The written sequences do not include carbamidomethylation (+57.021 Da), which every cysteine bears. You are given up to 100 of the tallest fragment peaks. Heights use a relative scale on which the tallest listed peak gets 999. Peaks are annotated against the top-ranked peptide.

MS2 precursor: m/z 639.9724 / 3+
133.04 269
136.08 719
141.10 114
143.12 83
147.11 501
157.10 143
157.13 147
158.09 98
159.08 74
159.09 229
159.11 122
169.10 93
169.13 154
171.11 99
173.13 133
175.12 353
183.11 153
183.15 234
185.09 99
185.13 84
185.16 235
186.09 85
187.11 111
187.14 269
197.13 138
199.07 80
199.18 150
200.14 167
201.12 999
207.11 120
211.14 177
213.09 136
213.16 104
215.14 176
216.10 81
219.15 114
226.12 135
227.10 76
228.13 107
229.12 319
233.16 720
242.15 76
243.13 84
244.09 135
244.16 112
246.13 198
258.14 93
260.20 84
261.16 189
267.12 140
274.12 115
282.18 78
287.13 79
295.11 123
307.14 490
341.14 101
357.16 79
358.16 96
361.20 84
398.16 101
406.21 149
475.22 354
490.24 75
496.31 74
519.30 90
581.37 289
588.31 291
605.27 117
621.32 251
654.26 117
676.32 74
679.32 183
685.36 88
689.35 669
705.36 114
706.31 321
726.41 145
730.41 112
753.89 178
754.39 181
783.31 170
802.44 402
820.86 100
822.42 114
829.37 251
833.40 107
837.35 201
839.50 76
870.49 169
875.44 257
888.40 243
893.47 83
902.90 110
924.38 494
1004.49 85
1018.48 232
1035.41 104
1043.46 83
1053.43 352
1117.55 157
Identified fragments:
- 147.11: y1 +K
- 307.14: y2 +C
- 406.21: y3 +V
- 519.30: y4 +L
- 679.32: y5 +C
- 875.44: y7 +PV
- 1004.49: y8 +E
- 829.37: y13^2
- 902.90: y14^2 +F
- 261.16: b2 +LF
- 1043.46: b8
- 820.86: y13-NH3^2
- 233.16: a2
- 133.04: immonium C(cam)
ID: LFCLDHQEPVCLVCK (confidence 99%)
Mods: only the fixed ones
Molecular formula: C83H132N22O24S3
Calculated mass: 1916.8947 Da
Precursor mass error: +0.4 ppm
Explained intensity: 19%
Bond coverage: 9 of 14
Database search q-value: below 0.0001

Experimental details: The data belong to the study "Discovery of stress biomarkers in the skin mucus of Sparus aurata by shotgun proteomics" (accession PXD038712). Sample: Sparus aurata. Sample details: material: skin mucus; treatment: hypoxia. Proteolysis: trypsin. Mass spectrometer: Q Exactive.